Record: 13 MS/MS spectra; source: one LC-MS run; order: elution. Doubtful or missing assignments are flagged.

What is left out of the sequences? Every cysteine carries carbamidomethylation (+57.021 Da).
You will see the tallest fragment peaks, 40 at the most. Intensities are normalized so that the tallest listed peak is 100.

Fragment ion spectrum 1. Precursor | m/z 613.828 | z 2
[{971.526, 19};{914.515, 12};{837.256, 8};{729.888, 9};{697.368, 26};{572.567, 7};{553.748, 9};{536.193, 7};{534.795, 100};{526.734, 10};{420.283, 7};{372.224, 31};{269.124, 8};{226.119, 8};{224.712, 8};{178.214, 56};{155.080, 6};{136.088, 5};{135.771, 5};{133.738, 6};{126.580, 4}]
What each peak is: y3 = 372.22 | y8 = 914.52 | y9 = 971.53 | y10++ = 534.80 | PG internal = 155.08 | PQ internal = 226.12 | PGGG internal = 269.12
Match: SAPGGGSK(gg)VPQK (90%)
Calculated monoisotopic mass: 1225.6415 Da
Neutral mass: 1225.641 Da

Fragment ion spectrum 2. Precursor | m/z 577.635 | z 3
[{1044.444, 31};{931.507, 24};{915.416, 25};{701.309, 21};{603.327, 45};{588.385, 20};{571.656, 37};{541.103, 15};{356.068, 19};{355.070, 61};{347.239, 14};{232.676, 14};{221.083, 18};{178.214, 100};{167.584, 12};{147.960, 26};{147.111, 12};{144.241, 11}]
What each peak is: y1 = 147.11 | y4 = 588.39 | y7 = 931.51 | b7 = 701.31 | b9 = 915.42 | b10 = 1044.44
Match: KGDEVDGVDEVAK(gg)KK (55%); else KGDEVDGVDEVAKK(gg)K (35%)
The doubt is over which residue is modified.
Neutral mass: 1729.883 Da

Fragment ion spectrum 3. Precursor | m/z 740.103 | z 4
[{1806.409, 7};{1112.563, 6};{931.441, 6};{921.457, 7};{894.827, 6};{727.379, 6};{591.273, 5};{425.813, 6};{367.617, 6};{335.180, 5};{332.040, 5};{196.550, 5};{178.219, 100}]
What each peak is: y5 = 591.27 | y10 = 1112.56 | b9 = 931.44
Match: HQASSSVFSWQQEK(gg)TPSHLSSNSQR (60%)
Neutral mass: 2956.383 Da

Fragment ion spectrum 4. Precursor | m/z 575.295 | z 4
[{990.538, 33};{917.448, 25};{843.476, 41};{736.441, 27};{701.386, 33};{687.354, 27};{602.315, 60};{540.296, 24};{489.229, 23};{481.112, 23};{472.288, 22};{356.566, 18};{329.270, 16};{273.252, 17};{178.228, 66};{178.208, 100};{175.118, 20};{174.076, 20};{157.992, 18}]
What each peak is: y1 = 175.12 | y4 = 472.29 | y6 = 843.48 | y7 = 990.54 | b5 = 489.23 | b6 = 602.32 | b7 = 701.39
Match: KSSGEIVYCGQVFEK(gg)SPLR (90%)
Calculated monoisotopic mass: 2297.1474 Da
Neutral mass: 2297.151 Da

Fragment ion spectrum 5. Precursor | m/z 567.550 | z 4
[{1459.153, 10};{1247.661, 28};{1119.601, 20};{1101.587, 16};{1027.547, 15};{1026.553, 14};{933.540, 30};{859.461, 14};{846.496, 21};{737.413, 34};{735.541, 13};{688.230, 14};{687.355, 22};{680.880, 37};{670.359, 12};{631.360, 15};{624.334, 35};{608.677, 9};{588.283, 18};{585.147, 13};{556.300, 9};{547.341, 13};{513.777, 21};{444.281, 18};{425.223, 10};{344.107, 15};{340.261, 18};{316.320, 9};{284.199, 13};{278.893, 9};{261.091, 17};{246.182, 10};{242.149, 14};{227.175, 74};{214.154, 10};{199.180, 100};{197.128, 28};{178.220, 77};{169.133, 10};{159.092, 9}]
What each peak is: y3 = 425.22 | y4 = 588.28 | y5 = 687.36 | y7 = 1026.55 | y7++ = 513.78 | b2 = 242.15 | a2 = 214.15 | y7 13C = 1027.55
Match: QIEELKGQEVSPK(gg)VYFMK (90%)
Calculated monoisotopic mass: 2266.1668 Da
Neutral mass: 2266.171 Da

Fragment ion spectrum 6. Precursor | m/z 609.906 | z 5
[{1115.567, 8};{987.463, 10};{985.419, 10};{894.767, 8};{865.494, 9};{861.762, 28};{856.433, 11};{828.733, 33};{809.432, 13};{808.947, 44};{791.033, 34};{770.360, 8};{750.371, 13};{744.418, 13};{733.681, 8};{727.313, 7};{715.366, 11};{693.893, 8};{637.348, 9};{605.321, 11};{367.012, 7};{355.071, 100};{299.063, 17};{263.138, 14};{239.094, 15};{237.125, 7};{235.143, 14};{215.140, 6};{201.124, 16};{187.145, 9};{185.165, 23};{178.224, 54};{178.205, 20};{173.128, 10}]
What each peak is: y4 = 605.32 | y7 = 987.46 | y11++ = 750.37 | y19+++ = 791.03 | y20+++ = 828.73 | y21+++ = 861.76 | b2 = 201.12 | a2 = 173.13
Match: VTYVVIGDGRDEEIAAK(gg)QHNMPFWR (90%)
Calculated monoisotopic mass: 3044.4927 Da
Neutral mass: 3044.494 Da

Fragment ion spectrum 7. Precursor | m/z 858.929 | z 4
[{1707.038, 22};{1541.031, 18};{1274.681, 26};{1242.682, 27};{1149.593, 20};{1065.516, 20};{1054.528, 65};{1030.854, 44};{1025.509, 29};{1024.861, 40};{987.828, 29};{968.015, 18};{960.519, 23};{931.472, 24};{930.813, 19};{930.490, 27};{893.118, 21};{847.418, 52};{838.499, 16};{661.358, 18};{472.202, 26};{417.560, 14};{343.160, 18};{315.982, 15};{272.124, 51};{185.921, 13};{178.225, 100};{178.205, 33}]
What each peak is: y5 = 661.36 | y7 = 847.42 | y8 = 960.52 | y17++ = 968.02 | y24+++ = 930.49 | y26+++ = 987.83 | y27+++ = 1030.85 | y28+++ = 1054.53 | b3 = 272.12 | b4 = 343.16 | b5 = 472.20
Match: GDVAEGDLIEHFSQFGTVEKAEIIADK(gg)QSGK (85%)
Calculated monoisotopic mass: 3431.6845 Da
Neutral mass: 3431.687 Da

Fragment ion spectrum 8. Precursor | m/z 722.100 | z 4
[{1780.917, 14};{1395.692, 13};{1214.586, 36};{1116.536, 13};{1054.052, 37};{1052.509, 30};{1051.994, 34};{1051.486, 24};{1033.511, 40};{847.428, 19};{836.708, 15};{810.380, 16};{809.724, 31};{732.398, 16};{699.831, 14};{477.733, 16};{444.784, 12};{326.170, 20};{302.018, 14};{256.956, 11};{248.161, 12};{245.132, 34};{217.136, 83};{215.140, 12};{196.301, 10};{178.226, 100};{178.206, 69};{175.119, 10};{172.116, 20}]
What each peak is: y2 = 248.16 | y6 = 732.40 | y7 = 847.43 | y8 = 1033.51 | y19+++ = 809.72 | b2 = 245.13 | a2 = 217.14 | PVE internal = 326.17
Match: MIVDPVEPHGEMK(gg)FQWDLNAWTK (90%)
Calculated monoisotopic mass: 2884.3677 Da
Neutral mass: 2884.371 Da

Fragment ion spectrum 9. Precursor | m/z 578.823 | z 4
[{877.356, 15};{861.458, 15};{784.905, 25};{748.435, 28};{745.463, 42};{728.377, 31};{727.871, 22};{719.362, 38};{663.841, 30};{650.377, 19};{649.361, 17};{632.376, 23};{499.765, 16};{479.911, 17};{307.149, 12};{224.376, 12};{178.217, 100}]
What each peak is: y7 = 861.46 | y8++ = 499.77 | y11++ = 663.84 | y12++ = 727.87 | b5 = 632.38 | b6 = 745.46 | y12-NH3++ = 719.36 | y12++ 13C = 728.38
Match: NKILYLIQAWAHAFRNEPK (90%)
Calculated monoisotopic mass: 2311.2590 Da
Neutral mass: 2311.263 Da

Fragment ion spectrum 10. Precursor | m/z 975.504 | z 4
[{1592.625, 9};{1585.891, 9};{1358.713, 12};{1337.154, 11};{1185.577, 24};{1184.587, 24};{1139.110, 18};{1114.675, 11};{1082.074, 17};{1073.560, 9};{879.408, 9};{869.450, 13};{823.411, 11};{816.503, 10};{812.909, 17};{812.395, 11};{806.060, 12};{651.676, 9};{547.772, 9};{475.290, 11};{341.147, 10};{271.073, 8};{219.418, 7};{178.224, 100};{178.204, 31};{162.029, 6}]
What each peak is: y4 = 475.29 | y6 = 816.50 | y9 = 1114.68 | y14 = 1585.89 | y19++ = 1082.07 | b8 = 869.45 | b11 = 1184.59 | b15++ = 812.40 | y19-NH3++ = 1073.56 | PEN internal = 341.15
Match: KKEPVGDDESVPENVLSFDDLTADALANLK(gg)VSQIK (60%)
Neutral mass: 3897.987 Da

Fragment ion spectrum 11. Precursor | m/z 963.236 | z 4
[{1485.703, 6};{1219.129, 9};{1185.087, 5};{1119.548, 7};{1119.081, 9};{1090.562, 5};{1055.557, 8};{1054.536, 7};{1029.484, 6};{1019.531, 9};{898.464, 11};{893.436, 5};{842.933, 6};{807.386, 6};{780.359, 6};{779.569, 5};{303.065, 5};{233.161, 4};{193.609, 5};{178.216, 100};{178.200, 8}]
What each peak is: y15++ = 898.46 | y18++ = 1054.54 | y19++ = 1119.08 | b12 = 1485.70 | b13++ = 807.39
Match: (pyro)-QEVKEK(gg)EADFLAQEAQLLEELEASHITEQQLR (30%); else (pyro)-QEVK(gg)EKEADFLAQEAQLLEELEASHITEQQLR (30%)
The doubt is over which residue is modified.
Neutral mass: 3848.915 Da

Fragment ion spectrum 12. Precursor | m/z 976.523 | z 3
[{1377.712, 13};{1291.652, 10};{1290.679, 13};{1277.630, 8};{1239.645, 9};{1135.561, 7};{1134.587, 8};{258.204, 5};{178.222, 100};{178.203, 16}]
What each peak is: y11 = 1134.59 | y13 = 1290.68 | y14 = 1377.71 | b11 = 1239.65
Match: VK(gg)AEVQNLGGELVVSGVDSAMSLIQAAK (60%)
Neutral mass: 2926.547 Da

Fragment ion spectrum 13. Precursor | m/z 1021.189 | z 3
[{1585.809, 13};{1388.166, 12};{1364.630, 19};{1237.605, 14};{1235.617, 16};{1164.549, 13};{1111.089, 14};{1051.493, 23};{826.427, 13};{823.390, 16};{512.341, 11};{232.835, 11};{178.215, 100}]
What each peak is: y7 = 823.39 | y9 = 1051.49 | y11 = 1235.62 | y12 = 1364.63 | b20-H2O++ = 1111.09
Match: LTSAIAK(gg)QEDVSVQLEALDIMADMLSR (60%)
Neutral mass: 3060.545 Da

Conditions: The sample derives from Homo sapiens. Sample conditions: strain: HEK293T; material: cells; genotype: mysterin RING finger and RZ finger mutant (H4014N/H4509A) overexpression; extract: K-ε-GG ubiquitin remnant peptide enrichment. Peptides were generated by digestion with trypsin. Data were collected with HCD fragmentation on Orbitrap Fusion Lumos.